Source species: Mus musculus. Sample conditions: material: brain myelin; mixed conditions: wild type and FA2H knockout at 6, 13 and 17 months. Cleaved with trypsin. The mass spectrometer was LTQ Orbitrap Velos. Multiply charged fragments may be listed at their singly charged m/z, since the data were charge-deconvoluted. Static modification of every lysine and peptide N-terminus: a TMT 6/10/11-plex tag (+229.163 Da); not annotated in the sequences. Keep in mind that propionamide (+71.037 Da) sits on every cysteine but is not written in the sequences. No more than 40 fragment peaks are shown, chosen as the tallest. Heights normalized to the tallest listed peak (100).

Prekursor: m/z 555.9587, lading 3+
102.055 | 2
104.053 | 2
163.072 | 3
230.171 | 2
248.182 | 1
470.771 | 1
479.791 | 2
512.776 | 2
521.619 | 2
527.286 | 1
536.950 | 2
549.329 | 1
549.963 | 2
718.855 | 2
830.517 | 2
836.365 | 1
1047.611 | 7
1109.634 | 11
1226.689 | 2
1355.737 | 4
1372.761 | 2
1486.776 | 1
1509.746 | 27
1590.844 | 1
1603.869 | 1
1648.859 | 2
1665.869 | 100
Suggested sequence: NKEQREEMSG (good, 90%)
Modified residues: only the fixed ones
Elemental formula: C62[13C]8H118N18[15N]2O24S
Monoisotopic mass: 1664.8558 Da
Error: -0.9 ppm
Intensity explained: 68%
Measured neutral mass: 1664.854 Da
Order not fixed by the main ion series: N1-E3, R5-E7
Peak assignments: immonium E 102.055; immonium M 104.053; y2 163.072; cleaved tag 230.171; b4++ 479.791; b5-NH3++ 549.329; prec-H2O+++ 549.963; b3 830.517; y7 836.365; b6-NH3 1226.689; b7-NH3 1355.737; b7 1372.761; b8-NH3 1486.776; b9 1590.844; prec 1665.869